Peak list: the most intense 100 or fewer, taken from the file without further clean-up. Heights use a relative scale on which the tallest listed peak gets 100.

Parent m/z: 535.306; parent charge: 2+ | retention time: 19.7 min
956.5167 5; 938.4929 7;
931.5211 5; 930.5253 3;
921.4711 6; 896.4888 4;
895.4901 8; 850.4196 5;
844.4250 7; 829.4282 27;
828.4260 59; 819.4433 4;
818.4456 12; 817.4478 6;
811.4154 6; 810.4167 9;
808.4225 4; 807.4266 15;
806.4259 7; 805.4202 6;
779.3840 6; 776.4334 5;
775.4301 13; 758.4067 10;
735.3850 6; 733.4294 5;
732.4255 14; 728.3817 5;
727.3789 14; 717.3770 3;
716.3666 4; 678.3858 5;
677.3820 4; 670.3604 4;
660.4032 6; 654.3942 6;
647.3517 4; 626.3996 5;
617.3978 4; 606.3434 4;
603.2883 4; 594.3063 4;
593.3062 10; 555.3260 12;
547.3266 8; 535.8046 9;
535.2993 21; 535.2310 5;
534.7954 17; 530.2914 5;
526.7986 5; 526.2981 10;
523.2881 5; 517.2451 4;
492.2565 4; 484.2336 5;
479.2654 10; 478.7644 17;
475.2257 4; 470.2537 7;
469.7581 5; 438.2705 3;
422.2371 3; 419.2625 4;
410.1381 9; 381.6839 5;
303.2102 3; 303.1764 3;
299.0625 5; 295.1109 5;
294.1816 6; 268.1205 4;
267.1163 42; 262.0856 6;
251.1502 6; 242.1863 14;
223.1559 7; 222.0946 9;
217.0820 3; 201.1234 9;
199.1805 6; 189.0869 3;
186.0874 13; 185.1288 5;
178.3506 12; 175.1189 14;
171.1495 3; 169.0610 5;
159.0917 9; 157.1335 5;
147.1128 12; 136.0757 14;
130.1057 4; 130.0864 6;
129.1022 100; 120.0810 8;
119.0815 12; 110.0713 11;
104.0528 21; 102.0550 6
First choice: IKTGFTQFK
Conf.: very high, 99%
PTMs: none
Molecular formula: C51H80N12O13
Calculated monoisotopic mass: 1068.5968 Da
Annotated peaks: 129.1022 [y(1)-H2O], 828.4260 [y(7)], 829.4282 [y(7) 13C], 478.7644 [y(8) 2+], 242.1863 [b(2)], 727.3789 [y(6)], 147.1128 [y(1)], 479.2654 [y(8) 2+ 13C], 526.2981 [precursor-H2O 2+], 810.4167 [y(7)-H2O], 547.3266 [b(5)], 120.0810 [F immonium], 470.2537 [y(8)-NH3 2+], 294.1816 [y(2)], 130.0864 [y(1)-NH3], 811.4154 [y(7)-H2O 13C], 956.5167 [y(8)], 526.7986 [precursor-H2O 2+ 13C], 728.3817 [y(6) 13C], 523.2881 [y(4)], 469.7581 [y(8)-H2O 2+], 130.1057 [y(1)-H2O 13C], 670.3604 [y(5)], 422.2371 [y(3)]
Apparently also in the isolation window: IIQLQGDQR/2 at m/z 535.80, with 175.1189 [y(1)], 303.1764 [y(2)], 475.2257 [y(4)], 603.2883 [y(5)], 716.3666 [y(6)], 844.4250 [y(7)], 896.4888 [b(8)]

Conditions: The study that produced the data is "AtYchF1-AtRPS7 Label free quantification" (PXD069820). Taxon: Arabidopsis thaliana. Conditions of this sample: material: whole seedlings; time: 11 days old. The proteins underwent trypsin digestion. MS/MS on Orbitrap Fusion Lumos, fragmentation by HCD.